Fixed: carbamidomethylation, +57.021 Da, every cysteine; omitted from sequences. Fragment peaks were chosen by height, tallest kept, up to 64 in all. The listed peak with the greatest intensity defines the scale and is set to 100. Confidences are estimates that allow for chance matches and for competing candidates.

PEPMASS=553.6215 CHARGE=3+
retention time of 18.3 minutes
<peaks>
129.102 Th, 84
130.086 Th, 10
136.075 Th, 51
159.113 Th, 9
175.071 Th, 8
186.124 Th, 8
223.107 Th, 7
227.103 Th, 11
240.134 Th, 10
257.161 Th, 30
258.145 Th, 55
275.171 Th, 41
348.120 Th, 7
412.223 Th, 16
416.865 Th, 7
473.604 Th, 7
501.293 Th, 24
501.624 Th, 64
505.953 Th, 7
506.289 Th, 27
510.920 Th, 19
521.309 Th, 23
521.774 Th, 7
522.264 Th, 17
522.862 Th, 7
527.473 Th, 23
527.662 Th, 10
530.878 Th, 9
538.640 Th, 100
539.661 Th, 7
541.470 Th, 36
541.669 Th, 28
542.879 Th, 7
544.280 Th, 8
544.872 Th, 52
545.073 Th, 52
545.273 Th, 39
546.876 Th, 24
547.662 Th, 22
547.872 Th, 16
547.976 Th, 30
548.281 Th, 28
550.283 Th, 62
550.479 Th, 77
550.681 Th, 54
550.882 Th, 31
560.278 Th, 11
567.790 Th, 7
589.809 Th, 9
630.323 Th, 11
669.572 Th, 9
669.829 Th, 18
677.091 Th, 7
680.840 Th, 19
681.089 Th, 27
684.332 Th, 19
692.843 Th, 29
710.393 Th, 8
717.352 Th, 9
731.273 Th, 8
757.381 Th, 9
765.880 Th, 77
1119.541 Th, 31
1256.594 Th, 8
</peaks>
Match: KPEGKPDQK(+114.04)FDQK
Certainty: good, 90%
Competing matches: -
Matched intensity: 27%; Backbone bonds with an ion: 5 of 12; Observed mass: 1657.843 Da
Peak assignments:
m/z 129.102: y1-18
m/z 765.880: y12^2+
m/z 258.145: y2-17
m/z 275.171: y2
m/z 1119.541: y8
m/z 257.161: y2-18
m/z 692.843: b11^2+
m/z 510.920: y12^3+
m/z 684.332: b11-17^2+
m/z 412.223: b4
m/z 560.278: y8^2+
m/z 130.086: y1-17
m/z 717.352: y11^2+

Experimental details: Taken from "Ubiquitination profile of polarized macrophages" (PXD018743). The sample comes from Mus musculus. Recorded for this sample: material: macrophages; treatment: interleukin-4; extract: K-ε-GG ubiquitin remnant peptide enrichment. Digest: trypsin. Data were collected with HCD fragmentation on Q Exactive.